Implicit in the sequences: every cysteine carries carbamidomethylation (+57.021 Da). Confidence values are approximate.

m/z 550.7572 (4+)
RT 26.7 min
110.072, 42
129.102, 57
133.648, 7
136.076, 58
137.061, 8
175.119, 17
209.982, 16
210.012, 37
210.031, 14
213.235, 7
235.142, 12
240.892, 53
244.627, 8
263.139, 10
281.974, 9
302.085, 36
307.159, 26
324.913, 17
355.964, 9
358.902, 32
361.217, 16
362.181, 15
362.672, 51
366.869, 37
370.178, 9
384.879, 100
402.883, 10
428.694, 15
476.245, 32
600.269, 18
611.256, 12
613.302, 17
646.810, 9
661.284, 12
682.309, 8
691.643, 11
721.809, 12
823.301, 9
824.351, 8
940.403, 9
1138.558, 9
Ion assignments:
mz,ion
175.119,y1
361.217,y3
476.245,y4
613.302,y5
307.159,y5++
428.694,y7++
600.269,y10++
370.178,b6++
362.181,y6-H2O++
362.672,y6-NH3++
721.809,b12-NH3++
110.072,imm. H
136.076,imm. Y
Proposed sequence: KSHRDDVYVEDDQHDSVR
Posterior probability: 90%
Modifications: none | Chemical formula: C90H138N30O35 | Monoisotopic mass: 2198.9941 Da | Bond coverage: 7 of 17 | Measured neutral mass: 2199.000 Da

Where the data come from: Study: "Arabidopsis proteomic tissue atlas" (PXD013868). Material from Arabidopsis thaliana was analysed. The sample: strain: Columbia-0; genotype: wild type. Protease used: trypsin. Instrument: Q Exactive HF, HCD.